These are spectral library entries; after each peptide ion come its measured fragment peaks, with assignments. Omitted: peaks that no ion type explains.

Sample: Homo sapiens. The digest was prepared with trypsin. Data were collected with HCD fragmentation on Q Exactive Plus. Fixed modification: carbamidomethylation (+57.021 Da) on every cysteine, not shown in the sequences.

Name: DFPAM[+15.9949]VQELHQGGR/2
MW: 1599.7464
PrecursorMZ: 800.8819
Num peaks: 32
110.071 18 immonium H
120.081 15 immonium F
141.102 15 internal PA-CO
169.097 24 internal PA
175.119 37 y1
235.107 39 a2
263.103 17 b2
289.162 35 y3
316.133 46 internal PAM[+15.9949]
332.160 10 a3
360.157 10 b3
415.200 19 internal PAM[+15.9949]V
417.220 34 y4
431.192 8 b4
543.257 7 internal PAM[+15.9949]VQ
553.789 16 y10-CH4SO 2+
554.280 63 y5
585.788 17 y10 2+
637.834 100 y12-CH4SO 2+
661.317 8 y12-NH3 2+
667.363 38 y6
669.833 76 y12 2+
768.876 8 precursor-CH4SO 2+
769.377 9 precursor-CH4SO 2+ 13C
796.406 41 y7
907.442 12 y8-NH3
924.465 75 y8
1023.532 51 y9
1106.569 21 y10-CH4SO
1170.566 10 y10
1177.605 21 y11-CH4SO
1274.664 15 y12-CH4SO
Chance of being right: 0.99